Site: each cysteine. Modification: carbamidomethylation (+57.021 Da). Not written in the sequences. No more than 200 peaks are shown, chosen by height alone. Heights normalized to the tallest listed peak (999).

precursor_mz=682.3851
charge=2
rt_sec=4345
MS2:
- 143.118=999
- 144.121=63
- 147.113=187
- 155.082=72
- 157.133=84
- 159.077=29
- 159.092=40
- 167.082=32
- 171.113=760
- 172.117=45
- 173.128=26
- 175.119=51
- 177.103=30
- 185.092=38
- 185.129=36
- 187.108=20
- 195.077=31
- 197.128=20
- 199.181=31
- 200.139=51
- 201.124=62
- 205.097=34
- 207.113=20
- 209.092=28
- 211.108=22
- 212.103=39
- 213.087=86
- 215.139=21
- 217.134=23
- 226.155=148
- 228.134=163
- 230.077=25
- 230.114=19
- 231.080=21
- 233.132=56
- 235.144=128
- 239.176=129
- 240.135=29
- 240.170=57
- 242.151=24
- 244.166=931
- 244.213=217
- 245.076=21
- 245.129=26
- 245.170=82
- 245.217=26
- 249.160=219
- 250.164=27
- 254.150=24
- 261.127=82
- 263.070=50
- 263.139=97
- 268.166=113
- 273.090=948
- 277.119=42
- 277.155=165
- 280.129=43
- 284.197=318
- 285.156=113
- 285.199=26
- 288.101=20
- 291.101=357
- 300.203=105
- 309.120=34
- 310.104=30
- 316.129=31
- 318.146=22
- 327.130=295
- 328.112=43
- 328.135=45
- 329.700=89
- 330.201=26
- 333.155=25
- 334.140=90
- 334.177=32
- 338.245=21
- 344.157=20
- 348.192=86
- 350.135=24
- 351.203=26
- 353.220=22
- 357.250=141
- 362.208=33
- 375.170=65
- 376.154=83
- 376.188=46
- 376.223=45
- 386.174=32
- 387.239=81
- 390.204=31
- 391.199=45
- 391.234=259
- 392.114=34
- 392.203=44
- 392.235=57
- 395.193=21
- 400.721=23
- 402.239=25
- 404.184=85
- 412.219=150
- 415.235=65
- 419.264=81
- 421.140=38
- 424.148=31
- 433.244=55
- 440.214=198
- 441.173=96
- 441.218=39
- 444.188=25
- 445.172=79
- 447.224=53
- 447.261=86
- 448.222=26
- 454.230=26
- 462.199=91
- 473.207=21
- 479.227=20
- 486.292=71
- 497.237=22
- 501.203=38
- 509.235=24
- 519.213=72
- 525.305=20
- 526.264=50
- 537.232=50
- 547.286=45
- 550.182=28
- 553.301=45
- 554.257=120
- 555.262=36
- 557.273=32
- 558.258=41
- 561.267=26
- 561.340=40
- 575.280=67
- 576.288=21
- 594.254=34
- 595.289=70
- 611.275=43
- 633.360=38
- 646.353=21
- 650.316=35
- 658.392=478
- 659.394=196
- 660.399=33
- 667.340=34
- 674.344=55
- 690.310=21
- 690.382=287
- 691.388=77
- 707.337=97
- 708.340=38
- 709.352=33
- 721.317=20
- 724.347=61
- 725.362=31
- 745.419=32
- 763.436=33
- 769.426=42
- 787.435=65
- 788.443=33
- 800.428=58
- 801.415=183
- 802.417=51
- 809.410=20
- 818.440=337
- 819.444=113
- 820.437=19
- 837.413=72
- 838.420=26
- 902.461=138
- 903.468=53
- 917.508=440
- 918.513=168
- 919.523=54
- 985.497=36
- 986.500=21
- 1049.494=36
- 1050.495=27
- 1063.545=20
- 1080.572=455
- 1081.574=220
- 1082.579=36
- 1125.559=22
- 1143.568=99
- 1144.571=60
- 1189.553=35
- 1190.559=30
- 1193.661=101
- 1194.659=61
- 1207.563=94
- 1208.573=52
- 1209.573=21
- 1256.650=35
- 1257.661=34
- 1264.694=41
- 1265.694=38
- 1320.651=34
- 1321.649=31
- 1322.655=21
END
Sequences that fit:
* VAIYVQGFELPK: 99%
Modified residues: none
Molecular formula: C66H102N14O17
Calculated monoisotopic mass: 1362.7547 Da
Mass error: +0.7 ppm
Cleavages seen: 11 of 11
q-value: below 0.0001
Species: Entamoeba histolytica
What each peak is:
m/z 147.113: y1
m/z 244.166: y2
m/z 357.250: y3
m/z 486.292: y4
m/z 633.360: y5
m/z 690.382: y6
m/z 818.440: y7
m/z 917.508: y8
m/z 1080.572: y9
m/z 1193.661: y10
m/z 1264.694: y11
m/z 171.113: b2
m/z 284.197: b3
m/z 447.261: b4
m/z 226.155: y2-H2O
m/z 800.428: y7-H2O
m/z 801.415: y7-NH3
m/z 400.721: y7-H2O^2
m/z 1063.545: y9-NH3
m/z 143.118: a2
m/z 419.264: a4
m/z 316.129: internal GFE-H2O
m/z 333.155: internal QGF
m/z 334.140: internal GFE
m/z 348.192: internal AIY
m/z 376.223: internal IYV
m/z 390.204: internal FEL
m/z 391.199: internal YVQ
m/z 447.224: internal GFEL
m/z 448.222: internal YVQG
m/z 462.199: internal QGFE
m/z 144.121: a2+i
m/z 172.117: b2+i
m/z 285.199: b3+i
m/z 691.388: y6+i
m/z 802.417: y7-NH3+i
m/z 819.444: y7+i
m/z 918.513: y8+i
m/z 919.523: y8+2i
m/z 1081.574: y9+i
m/z 1082.579: y9+2i
m/z 1194.659: y10+i
m/z 1265.694: y11+i
Further peaks fit a co-eluting peptide: GINPDNIIGTM(+15.99)DEPGIFPK (3+, m/z 682.01): b3 285.156, y3 391.234, b5 497.237, y5 561.340, b6 611.275, y6 658.392, y7 787.435, y8 902.461, y9 1049.494, y11 1207.563, y12 1320.651

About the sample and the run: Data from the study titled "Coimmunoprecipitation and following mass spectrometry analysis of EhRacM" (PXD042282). The sample was obtained from Entamoeba histolytica HM-1:IMSS. Experimental condition: strain: HM-1:IMSS; material: trophozoites; genotype: empty vector (pEhEx-HA mock); treatment: DSP crosslinking; medium: BIS medium; extract: anti-HA co-immunoprecipitation eluate. Enzyme: trypsin. These spectra were measured on Orbitrap Fusion Lumos.